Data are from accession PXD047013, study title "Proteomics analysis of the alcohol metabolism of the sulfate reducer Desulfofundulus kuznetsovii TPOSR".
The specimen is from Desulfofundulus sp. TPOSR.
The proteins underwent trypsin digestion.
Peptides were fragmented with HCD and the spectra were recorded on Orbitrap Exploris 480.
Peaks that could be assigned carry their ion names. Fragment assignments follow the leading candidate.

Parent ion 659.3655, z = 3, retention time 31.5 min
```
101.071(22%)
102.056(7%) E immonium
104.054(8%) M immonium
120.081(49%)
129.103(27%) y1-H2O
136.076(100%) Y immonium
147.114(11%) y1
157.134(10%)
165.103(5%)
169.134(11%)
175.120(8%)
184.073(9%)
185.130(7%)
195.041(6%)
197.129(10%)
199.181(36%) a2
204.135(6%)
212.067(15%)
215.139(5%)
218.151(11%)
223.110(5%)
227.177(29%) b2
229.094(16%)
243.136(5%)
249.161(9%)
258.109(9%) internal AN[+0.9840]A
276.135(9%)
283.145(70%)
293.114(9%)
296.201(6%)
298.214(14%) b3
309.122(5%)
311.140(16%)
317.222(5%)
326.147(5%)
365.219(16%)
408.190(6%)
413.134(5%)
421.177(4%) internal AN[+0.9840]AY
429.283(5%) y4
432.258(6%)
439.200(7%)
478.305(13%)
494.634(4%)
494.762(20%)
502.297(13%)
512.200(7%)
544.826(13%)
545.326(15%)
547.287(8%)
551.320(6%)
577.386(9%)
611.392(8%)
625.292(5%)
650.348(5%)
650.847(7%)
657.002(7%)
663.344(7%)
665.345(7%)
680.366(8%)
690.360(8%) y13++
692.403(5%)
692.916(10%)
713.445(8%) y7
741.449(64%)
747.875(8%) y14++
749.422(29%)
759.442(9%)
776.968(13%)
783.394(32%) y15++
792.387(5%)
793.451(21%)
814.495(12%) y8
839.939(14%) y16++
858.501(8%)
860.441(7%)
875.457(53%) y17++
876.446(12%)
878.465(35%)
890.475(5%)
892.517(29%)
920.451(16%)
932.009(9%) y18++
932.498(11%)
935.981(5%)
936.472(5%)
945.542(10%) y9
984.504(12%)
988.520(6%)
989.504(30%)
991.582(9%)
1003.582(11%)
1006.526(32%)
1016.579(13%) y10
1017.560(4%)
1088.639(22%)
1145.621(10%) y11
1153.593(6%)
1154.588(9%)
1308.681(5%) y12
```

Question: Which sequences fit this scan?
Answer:
#1 ILAIAN[+0.9840]AYEAMTAGRPGKK (firm)

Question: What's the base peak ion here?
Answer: m/z 136.076 is labelled Y immonium, which refers to the immonium ion of tyrosine.

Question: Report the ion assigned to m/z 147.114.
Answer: The peak at m/z 147.114 is assigned to y1, which represents the last residue (K), charge 1+.

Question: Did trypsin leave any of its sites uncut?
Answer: 1 in total, after K18.